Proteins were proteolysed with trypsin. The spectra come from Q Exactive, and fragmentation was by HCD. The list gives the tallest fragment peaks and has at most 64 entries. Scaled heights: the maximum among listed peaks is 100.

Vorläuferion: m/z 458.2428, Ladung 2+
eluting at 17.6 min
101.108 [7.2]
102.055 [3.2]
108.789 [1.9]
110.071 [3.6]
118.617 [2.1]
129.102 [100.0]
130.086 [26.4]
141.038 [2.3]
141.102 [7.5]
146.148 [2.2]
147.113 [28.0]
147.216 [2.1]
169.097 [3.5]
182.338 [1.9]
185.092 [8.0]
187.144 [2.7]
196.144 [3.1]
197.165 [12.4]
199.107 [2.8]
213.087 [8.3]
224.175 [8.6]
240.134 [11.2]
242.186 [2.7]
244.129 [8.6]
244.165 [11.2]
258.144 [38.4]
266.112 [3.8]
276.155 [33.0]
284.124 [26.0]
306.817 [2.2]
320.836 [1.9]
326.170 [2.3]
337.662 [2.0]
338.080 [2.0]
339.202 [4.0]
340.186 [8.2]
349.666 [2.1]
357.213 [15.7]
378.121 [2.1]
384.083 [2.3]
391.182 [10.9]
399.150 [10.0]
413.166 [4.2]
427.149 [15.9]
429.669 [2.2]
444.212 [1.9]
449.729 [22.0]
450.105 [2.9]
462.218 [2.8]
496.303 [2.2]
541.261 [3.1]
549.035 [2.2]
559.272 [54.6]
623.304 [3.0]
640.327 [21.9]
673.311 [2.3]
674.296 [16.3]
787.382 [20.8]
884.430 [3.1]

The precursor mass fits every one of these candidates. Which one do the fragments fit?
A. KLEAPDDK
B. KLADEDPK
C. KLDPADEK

The answer is C.

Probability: 0.99
Annotated peaks: y1 at 147.113, y2 at 276.155, y3 at 391.182, y4 at 462.218, y5 at 559.272, y6 at 674.296, y7 at 787.382, b2 at 242.186, b3 at 357.213, b6 at 640.327, y1-H2O at 129.102, y1-NH3 at 130.086, y2-H2O at 258.144, y4-H2O at 444.212, y5-H2O at 541.261, b2-H2O at 224.175, b3-H2O at 339.202, b3-NH3 at 340.186, b6-NH3 at 623.304, a1 at 101.108, parent-NH3²⁺ at 449.729, PA-CO internal at 141.102, PA internal at 169.097, DP-CO internal at 185.092, DP internal at 213.087, DPA internal at 284.124, LDP internal at 326.170, DPAD internal at 399.150, PADE internal at 413.166, imm(E) at 102.055